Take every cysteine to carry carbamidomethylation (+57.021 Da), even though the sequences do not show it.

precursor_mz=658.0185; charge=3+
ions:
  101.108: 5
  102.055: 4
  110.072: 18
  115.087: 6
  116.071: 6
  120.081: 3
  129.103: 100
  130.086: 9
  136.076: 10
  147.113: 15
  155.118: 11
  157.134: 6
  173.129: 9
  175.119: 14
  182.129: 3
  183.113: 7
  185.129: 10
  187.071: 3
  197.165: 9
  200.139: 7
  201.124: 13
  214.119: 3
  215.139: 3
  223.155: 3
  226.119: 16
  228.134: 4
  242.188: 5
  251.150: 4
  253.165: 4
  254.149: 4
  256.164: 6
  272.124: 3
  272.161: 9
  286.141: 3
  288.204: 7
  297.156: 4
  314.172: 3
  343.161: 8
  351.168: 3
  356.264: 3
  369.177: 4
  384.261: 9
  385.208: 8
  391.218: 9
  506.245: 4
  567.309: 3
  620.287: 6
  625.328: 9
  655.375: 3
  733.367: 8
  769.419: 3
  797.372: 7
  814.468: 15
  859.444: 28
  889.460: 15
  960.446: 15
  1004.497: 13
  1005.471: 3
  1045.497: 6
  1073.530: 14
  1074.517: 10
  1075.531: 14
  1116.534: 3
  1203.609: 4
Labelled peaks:
147.113	y1 +K
391.218	y3 +TE(me)
506.245	y4 +D
620.287	y5 +N
733.367	y6 +L
889.460	y8 +GV
1004.497	y9 +D
1075.531	y10 +A
1203.609	y11 +K
200.139	b2 +KA
384.261	b4 +AI
655.375	b7 +EAA
769.419	b8 +N
385.208	b8^2+
129.103	y1-18
130.086	y1-17
272.161	y2-18
182.129	b2-18
183.113	b2-17
253.165	b3-18
254.149	b3-17
567.309	b6-17
101.108	a1
356.264	a4
256.164	int AAI
272.124	int EAA
314.172	int AIE
343.161	int LND
102.055	immonium E
Best match: KAAIEAANKADGVLNDTE(me)K, probability 90%
Mass error: +3.2 ppm
Matched intensity: 50%
Bonds covered: 12 of 18
Source protein: Iron-sulfur cluster biogenesis chaperone, mitochondrial (hsp70-5, Q7RVX2)
Organism: Neurospora crassa
Neutral mass: 1971.034 Da

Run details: The sample comes from Neurospora crassa. Recorded for this sample: strain: FGSC 2489; genotype: wild type; medium: Vogel's salts, pre-grown on 2% sucrose; treatment: D-galacturonic acid + L-rhamnose; dose: 1 mM each; time: 2 minute. Cleaved with trypsin. Mass spectrometer used: Q Exactive.